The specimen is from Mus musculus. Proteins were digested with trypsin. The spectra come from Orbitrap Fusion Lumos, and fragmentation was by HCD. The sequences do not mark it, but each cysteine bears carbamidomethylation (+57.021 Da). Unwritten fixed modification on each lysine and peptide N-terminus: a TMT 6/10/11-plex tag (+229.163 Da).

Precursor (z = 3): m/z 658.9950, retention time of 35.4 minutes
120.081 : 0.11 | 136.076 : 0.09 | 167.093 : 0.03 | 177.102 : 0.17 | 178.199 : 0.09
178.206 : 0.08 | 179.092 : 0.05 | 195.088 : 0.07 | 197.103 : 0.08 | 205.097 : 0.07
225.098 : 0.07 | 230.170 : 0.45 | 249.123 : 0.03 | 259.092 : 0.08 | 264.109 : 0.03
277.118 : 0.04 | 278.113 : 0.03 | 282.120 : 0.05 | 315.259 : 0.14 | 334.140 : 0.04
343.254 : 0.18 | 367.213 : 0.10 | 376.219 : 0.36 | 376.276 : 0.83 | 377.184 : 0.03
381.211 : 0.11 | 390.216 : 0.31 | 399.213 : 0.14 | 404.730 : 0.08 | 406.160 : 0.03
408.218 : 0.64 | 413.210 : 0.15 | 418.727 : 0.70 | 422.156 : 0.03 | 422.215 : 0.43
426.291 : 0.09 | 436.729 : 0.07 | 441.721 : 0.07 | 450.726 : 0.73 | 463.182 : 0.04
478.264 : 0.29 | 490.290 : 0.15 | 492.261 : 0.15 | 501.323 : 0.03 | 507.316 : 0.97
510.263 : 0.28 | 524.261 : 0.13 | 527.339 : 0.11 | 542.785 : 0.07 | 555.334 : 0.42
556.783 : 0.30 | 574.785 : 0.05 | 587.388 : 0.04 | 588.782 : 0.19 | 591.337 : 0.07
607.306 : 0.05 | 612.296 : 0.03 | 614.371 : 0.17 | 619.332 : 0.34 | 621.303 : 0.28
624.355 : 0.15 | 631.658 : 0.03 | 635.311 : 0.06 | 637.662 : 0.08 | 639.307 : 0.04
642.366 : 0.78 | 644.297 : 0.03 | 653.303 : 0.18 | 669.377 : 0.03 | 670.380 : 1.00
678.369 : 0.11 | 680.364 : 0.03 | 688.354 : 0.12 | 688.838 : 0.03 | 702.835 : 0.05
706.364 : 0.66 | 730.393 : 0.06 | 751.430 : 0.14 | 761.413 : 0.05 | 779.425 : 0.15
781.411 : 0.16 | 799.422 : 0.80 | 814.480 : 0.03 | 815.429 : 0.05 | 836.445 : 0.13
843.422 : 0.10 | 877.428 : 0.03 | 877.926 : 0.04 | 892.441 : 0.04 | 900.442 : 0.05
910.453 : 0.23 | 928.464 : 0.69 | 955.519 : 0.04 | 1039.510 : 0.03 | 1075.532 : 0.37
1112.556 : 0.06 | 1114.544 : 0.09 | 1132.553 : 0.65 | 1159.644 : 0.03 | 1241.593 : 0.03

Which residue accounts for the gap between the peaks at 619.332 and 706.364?
The peaks are 87.032 apart, matching serine (S) with residue mass 87.032.

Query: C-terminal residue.
K, that is, lysine.

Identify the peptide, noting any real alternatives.
LM[+15.9949]ESHGFEEYMK, near certain, 99%

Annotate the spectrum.
Imm-F (120.08), Imm-Y (136.08), int HG-CO (167.09), int GF-CO (177.10), int HG (195.09), int SH-CO (197.10), int GF (205.10), int SH (225.10), whole tag (230.17), int FE-CO (249.12), int EE (259.09), int SHG-H2O (264.11), int FE (277.12), int SHG (282.12), a1 (315.26), int GFE (334.14), b1 (343.25), y1 (376.28), int FEE (406.16), b5-H2O++ (413.21), int EEY (422.16), b5++ (422.22), b2-CH4SO (426.29), b6-H2O++ (441.72), b6++ (450.73), int GFEE (463.18), b2 (490.29), y2 (507.32), b7++ (524.26), b3-CH4SO (555.33), b8++ (588.78), a3 (591.34), b3 (619.33), y8++ (635.31), precursor-CH4SO+++ (637.66), b4-CH4SO (642.37), b9-H2O++ (644.30), b9++ (653.30), y3 (670.38), a4 (678.37), b4-H2O (688.35), b4 (706.36), b5-CH4SO (779.43), y4-H2O (781.41), y4 (799.42), a5 (815.43), b6-CH4SO (836.45), b5 (843.42), b6 (900.44), y5-H2O (910.45), y5 (928.46), y6 (1075.53), b8-CH4SO (1112.56), y7-H2O (1114.54), y7 (1132.55), b9-CH4SO (1241.59)